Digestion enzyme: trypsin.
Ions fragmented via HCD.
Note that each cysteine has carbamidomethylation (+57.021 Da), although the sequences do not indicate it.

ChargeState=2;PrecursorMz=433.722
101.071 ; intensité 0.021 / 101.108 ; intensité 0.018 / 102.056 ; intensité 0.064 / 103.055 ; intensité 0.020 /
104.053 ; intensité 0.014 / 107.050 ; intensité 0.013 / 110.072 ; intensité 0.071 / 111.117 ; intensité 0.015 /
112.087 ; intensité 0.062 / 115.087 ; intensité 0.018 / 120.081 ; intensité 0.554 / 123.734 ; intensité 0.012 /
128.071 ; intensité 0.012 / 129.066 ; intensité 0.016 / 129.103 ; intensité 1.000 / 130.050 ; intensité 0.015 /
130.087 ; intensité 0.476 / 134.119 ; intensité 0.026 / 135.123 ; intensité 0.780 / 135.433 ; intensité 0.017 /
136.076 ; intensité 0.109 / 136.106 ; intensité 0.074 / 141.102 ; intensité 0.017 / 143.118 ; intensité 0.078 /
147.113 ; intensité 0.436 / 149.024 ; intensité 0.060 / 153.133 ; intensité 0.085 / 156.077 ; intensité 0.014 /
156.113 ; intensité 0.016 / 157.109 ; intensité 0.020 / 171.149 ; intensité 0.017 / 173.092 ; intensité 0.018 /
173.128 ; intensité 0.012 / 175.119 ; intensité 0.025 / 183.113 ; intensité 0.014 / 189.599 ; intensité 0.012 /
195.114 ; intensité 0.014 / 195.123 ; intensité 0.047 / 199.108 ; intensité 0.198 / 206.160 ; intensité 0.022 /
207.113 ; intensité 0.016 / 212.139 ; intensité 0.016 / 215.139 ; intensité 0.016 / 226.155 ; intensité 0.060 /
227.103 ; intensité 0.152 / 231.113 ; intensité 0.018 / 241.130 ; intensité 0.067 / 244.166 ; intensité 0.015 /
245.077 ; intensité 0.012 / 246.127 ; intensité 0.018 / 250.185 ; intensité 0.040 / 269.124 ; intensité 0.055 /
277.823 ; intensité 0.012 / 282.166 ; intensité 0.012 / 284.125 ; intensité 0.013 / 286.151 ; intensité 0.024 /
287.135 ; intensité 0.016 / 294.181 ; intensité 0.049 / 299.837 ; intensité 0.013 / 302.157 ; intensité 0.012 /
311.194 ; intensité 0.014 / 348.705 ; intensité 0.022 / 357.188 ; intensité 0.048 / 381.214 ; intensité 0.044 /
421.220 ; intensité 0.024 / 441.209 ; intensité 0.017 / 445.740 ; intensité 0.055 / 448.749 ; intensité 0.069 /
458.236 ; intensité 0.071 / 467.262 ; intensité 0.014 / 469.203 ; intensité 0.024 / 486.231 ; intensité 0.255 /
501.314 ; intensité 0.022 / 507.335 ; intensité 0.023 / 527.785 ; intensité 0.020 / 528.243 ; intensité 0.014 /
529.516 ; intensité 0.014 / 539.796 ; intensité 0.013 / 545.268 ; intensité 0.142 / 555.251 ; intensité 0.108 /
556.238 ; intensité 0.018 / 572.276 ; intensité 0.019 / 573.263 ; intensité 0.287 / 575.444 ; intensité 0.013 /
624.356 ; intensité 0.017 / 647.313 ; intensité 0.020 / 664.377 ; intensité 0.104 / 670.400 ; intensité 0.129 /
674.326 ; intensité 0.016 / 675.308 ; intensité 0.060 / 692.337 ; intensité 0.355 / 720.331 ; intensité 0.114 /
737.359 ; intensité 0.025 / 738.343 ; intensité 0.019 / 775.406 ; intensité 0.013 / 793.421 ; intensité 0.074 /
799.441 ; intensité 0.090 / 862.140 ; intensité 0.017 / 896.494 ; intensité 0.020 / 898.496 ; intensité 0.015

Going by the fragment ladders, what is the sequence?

The precursor, m/z 433.722 with charge state 2+, has neutral mass 865.429 Da.

y ladder, starting at 19.018 for water plus a proton, read from the C-terminus:
y1 147.113: +128.095 = K
y2 294.181: +147.068 = F
y3 381.214: +87.033 = S
What is left from the last y ion to MH+: 485.22 = a gap, left open

With a proton (1.007) as the starting point, the b ladder from the N-terminus reads:
b2 286.151: +285.144 = a gap that could be E + R, or V + W
b3 357.188: +71.037 = A
b4 486.231: +129.043 = E
b5 573.263: +87.032 = S
b6 720.331: +147.068 = F
From the end of the b ladder to the whole peptide (MH+, less water): 128.10 = K

From these steps alone: {285.144}AESFK.

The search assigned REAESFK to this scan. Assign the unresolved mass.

The gap of 285.144 is RE, calculated 285.144.
Peptide mass: 865.429 Da (calculated).

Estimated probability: 95%
Labelled peaks: 147.113 is y1 | 294.181 is y2 | 381.214 is y3 | 286.151 is b2 | 357.188 is b3 | 486.231 is b4 | 573.263 is b5 | 287.135 is b5^2+ | 720.331 is b6 | 129.103 is y1-H2O | 130.087 is y1-NH3 | 269.124 is b2-NH3 | 469.203 is b4-NH3 | 555.251 is b5-H2O | 556.238 is b5-NH3 | 458.236 is a4 | 545.268 is a5 | 692.337 is a6 | 101.108 is Imm-K | 102.056 is Imm-E | 112.087 is Imm-R-NH3 | 120.081 is Imm-F